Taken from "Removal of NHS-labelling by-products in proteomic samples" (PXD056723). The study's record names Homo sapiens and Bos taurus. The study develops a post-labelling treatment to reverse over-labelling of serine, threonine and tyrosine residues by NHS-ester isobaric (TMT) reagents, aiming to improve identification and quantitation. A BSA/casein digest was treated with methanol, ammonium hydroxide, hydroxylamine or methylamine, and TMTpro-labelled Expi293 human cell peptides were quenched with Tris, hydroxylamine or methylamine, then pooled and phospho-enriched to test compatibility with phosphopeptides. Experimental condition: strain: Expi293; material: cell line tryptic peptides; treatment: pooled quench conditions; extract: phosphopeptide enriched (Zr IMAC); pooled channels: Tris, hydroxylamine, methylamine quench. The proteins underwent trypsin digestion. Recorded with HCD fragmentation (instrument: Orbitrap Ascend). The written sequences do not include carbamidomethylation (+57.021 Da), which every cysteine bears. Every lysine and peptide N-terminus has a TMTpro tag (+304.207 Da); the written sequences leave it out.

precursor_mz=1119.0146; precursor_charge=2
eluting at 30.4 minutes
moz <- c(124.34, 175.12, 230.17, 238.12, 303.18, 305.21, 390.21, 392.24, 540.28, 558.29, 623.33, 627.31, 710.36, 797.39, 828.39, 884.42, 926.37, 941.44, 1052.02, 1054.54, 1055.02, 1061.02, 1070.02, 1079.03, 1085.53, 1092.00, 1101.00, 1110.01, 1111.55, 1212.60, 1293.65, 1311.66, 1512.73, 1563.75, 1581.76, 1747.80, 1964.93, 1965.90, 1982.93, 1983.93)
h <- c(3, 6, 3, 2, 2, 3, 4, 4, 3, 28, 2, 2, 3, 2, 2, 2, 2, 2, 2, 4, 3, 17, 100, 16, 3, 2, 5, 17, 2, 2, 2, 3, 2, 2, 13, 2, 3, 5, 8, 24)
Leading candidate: SSGSSSSGLGTVSNS[Phospho]PASQR (confidence 99%)
Mass error: -6.6 ppm | Source protein: Histone lysine demethylase PHF8 (PHF8, Q9UPP1) | Protein positions: 790-809 | Species: Homo sapiens | Neutral mass: 2236.015 Da
Peaks accounted for:
175.12: y1+
303.18: y2+
305.21: tag ion
390.21: y3+
392.24: b1+
540.28: y5-H2O+
558.29: y5+
623.33: b4+
627.31: y6-H3PO4+
710.36: b5+
797.39: b6+
828.39: y8-H3PO4+
884.42: b7+
926.37: y8+
941.44: b8+
1054.54: b9+
1070.02: parent-H3PO4++
1085.53: y11-H3PO4+
1110.01: parent-H2O++
1111.55: b10+
1212.60: b11+
1293.65: b12-H2O+
1311.66: b12+
1512.73: b14+
1581.76: b15-H3PO4+
1747.80: y19-H3PO4+
1964.93: b19-H3PO4+